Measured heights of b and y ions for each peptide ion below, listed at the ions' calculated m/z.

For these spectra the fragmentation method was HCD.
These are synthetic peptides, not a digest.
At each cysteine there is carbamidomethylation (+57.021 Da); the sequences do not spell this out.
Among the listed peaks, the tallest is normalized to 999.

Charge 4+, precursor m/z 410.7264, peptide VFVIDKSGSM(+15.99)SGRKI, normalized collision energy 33
132.102|80[y1] 247.144|559[b2] 260.197|70[y2] 280.679|20[y5^2] 346.213|30[b3] 354.197|40[y6^2]
356.194|20[y10^3] 394.536|50[y11^3] 397.713|50[y7^2] 416.298|10[y3] 426.224|110[y8^2] 432.231|70[y12^3]
465.254|50[y13^3] 469.740|220[y9^2] 473.319|130[y4] 533.787|629[y10^2] 560.352|310[y5] 591.301|999[y11^2]
647.843|719[y12^2] 697.377|100[y13^2] 707.387|60[y6] 794.419|50[y7] 851.440|210[y8] 938.472|330[y9]
1066.567|30[y10] 1181.594|30[y11]

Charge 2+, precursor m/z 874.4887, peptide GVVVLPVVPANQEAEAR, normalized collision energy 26
246.156|10[y2] 256.166|200[b3] 355.234|400[b4] 468.318|280[b5] 493.239|20[y9^2] 542.773|20[y10^2]
565.371|20[b6] 640.833|250[y12^2] 664.439|50[b7] 697.375|110[y13^2] 763.508|60[b8] 985.470|390[y9]
1084.538|70[y10] 1183.607|30[y11] 1280.659|999[y12] 1393.743|70[y13]

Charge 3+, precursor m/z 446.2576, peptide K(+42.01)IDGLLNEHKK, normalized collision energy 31
147.113|979[y1] 275.208|310[y2] 284.197|290[b2] 328.180|70[y5^2] 384.722|220[y6^2] 399.224|280[b3]
412.267|260[y3] 441.264|60[y7^2] 456.245|559[b4] 469.775|549[y8^2] 527.288|969[y9^2] 569.329|270[b5]
583.830|250[y10^2] 655.352|999[y5] 768.436|759[y6] 938.542|90[y8] 1053.569|200[y9]